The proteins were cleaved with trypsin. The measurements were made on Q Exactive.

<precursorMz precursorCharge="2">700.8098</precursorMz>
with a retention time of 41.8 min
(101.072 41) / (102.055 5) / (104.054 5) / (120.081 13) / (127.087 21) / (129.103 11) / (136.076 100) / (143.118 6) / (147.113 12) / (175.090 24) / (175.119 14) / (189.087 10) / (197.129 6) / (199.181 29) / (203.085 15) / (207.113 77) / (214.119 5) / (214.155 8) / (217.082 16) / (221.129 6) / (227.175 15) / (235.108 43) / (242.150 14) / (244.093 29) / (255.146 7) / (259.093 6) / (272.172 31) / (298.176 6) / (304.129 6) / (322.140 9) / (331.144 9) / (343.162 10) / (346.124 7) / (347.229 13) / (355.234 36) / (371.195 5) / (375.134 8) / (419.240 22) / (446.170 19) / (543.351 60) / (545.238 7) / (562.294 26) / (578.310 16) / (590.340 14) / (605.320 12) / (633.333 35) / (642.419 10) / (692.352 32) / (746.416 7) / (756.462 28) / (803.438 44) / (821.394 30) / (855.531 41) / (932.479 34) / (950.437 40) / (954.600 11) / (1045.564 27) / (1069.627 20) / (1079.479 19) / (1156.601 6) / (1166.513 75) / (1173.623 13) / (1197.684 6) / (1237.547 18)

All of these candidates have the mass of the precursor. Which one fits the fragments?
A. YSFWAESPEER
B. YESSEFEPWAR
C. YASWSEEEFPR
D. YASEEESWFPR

Answer: D

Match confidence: secure, 99%
Ion assignments: immonium E 102.055, immonium F 120.081, immonium Y 136.076, y(1)+ 175.119, internal SE-CO 189.087, a(2)+ 207.113, internal SE 217.082, b(2)+ 235.108, y(2)-NH3+ 255.146, internal EE 259.093, y(2)+ 272.172, b(3)-H2O+ 304.129, b(3)+ 322.140, internal SEE 346.124, y(3)+ 419.240, y(4)+ 605.320, y(5)+ 692.352, y(6)+ 821.394, y(7)+ 950.437, y(8)+ 1079.479, y(9)+ 1166.513, y(10)+ 1237.547
Probable second peptide in the scan: IIQLEGIAGTSAAR [z=2] - b(2)+ 227.175, b(3)+ 355.234, y(6)+ 562.294, y(7)+ 633.333, y(8)+ 746.416, y(9)+ 803.438, y(10)+ 932.479, y(11)+ 1045.564, y(12)+ 1173.623